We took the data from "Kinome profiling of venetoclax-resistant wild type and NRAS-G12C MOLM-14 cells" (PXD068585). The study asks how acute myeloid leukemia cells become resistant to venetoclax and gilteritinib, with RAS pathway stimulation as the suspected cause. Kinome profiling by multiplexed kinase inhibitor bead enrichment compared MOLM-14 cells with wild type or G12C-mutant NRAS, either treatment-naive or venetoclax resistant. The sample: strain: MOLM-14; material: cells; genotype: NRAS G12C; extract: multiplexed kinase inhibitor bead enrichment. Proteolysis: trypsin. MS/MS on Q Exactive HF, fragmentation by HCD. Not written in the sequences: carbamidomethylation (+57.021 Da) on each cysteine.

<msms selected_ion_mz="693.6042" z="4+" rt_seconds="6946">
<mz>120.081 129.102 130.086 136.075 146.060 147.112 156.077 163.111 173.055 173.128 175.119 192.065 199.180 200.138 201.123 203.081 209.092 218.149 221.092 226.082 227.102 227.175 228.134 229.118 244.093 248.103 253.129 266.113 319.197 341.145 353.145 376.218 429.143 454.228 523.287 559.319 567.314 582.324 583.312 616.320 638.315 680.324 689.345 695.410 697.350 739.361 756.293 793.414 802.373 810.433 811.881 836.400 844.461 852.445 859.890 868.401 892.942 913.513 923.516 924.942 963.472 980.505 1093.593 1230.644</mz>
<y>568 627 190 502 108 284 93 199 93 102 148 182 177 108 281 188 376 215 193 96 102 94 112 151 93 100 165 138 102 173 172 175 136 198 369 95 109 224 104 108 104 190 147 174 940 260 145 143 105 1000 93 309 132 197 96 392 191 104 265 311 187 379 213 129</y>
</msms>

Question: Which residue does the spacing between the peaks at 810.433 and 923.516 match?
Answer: Subtraction gives 113.083, which matches the residue mass of leucine or isoleucine (L/I) (113.084).

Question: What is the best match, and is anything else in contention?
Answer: DLKPENILLNEDM(ox)HIQITDFGTAK [0.99]

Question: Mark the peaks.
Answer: 147.11: y1 | 218.15: y2 | 319.20: y3 | 376.22: y4 | 523.29: y5 | 638.32: y6 | 739.36: y7 | 852.45: y8 | 980.51: y9 | 1093.59: y10 | 1230.64: y11 | 689.35: y12^2 | 868.40: y15^2 | 924.94: y16^2 | 229.12: b2 | 583.31: b5 | 697.35: b6 | 810.43: b7 | 923.52: b8 | 129.10: y1-H2O | 130.09: y1-NH3 | 200.14: y2-H2O | 963.47: y9-NH3 | 802.37: y14-H2O^2 | 836.40: y15-CH4SO^2 | 859.89: y15-NH3^2 | 892.94: y16-CH4SO^2 | 680.32: b6-NH3 | 793.41: b7-NH3 | 567.31: b10-NH3^2 | 201.12: a2 | 199.18: internal-IL-CO | 209.09: internal-PE-H2O | 226.08: internal-EN-H2O | 227.10: internal-PE | 227.18: internal-IL | 228.13: internal-NI | 244.09: internal-EN | 341.15: internal-PEN | 454.23: internal-PENI | 120.08: imm F

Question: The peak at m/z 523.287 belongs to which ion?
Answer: m/z 523.287 corresponds to y5, i.e. the last 5 residues (FGTAK), charge 1+.

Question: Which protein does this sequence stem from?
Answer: 3-phosphoinositide-dependent protein kinase 1 (PDPK1, O15530), residues 205 to 228.